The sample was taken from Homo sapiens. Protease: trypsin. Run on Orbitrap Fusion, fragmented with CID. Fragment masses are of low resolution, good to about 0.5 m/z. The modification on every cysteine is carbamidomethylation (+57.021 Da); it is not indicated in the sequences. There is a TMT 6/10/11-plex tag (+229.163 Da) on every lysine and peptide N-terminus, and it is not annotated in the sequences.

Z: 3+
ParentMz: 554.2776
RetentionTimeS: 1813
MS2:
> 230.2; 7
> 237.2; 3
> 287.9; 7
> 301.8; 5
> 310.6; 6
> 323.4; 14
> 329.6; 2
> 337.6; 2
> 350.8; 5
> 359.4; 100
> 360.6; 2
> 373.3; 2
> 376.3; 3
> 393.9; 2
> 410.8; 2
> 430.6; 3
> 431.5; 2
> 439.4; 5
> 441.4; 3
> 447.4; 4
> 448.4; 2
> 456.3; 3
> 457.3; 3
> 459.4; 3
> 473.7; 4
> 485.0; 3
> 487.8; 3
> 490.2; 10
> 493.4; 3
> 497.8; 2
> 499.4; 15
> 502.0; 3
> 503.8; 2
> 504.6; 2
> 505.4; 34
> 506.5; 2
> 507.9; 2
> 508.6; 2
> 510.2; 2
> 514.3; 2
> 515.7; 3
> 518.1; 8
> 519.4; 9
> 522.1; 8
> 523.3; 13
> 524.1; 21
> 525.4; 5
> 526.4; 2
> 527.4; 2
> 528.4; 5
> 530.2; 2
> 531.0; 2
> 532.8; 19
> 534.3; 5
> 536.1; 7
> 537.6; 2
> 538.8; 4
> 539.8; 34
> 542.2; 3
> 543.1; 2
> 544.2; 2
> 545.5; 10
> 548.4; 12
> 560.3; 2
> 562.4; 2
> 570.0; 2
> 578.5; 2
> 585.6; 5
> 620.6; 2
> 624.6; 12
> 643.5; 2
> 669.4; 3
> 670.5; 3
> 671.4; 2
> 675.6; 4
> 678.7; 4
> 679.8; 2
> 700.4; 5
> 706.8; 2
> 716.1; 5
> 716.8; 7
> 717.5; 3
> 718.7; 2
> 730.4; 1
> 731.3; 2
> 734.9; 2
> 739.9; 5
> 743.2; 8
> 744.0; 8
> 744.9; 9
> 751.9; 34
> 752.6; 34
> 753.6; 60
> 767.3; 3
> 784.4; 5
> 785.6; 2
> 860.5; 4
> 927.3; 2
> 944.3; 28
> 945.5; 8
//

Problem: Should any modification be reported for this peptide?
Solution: No modifications to list.

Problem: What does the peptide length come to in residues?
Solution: 9 residues long.

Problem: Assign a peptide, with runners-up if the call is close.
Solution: SREDCCTKF
Conf.: 0.95

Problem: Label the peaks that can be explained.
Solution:
mz,ion
523.3,y2
624.6,y3
784.4,y4
944.3,y5
359.4,b4(2+)
519.4,b6(2+)
499.4,b8(3+)
505.4,y2-18
548.4,prec-18(3+)
506.5,y2-18+i
945.5,y5+i

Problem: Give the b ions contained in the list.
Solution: b4, b6 and b8.

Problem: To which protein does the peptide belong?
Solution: Neuronal membrane glycoprotein M6-b (GPM6B, Q13491), residues 257 to 265.

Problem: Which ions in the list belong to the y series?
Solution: y2, y3, y4 and y5.

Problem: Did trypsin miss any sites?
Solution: Number missed: 2, directly after R2 and K8.